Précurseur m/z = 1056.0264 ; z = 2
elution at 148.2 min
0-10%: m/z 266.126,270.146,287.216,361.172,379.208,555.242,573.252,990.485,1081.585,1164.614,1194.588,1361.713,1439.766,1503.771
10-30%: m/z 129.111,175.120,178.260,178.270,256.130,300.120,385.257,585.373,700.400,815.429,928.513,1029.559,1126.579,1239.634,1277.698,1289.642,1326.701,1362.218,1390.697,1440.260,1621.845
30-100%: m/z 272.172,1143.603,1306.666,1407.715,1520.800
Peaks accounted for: 175.120 is y1, 272.172 is y2, 385.257 is y3, 585.373 is y5, 700.400 is y6, 815.429 is y7, 928.513 is y8, 1029.559 is y9, 1143.603 is y10, 1306.666 is y11, 1407.715 is y12, 1520.800 is y13, 1621.845 is y14, 361.172 is b4, 1126.579 is y10-NH3, 1289.642 is y11-NH3, 1390.697 is y12-NH3, 1503.771 is y13-NH3, 256.130 is b3-H2O, 573.252 is b6-H2O
Possible identities:
1) SSVSQ(+0.98)TLTYNTLDDTVLPR, 95%
Chemical formula: C90H147N23O35
Calculated mass: 2110.0430 Da
Precursor error: -2.2 ppm
Intensity explained: 73%
From protein: Outer membrane protein assembly factor BamA (omp1, Q2K8Y0)
Precursor neutral mass: 2110.038 Da
Order not fixed by the main ion series: S1-S4, T15-V16

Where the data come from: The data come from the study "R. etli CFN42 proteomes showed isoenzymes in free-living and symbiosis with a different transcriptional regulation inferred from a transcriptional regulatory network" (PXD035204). Species of origin: Rhizobium etli CFN 42. The sample: strain: CFN42; material: free-living cells; setting: free-living culture; time: 6 h growth; medium: minimal medium with ammonium chloride and succinate. The protein sample was treated with trypsin for digestion. Instrument: LTQ (fragmentation by HCD).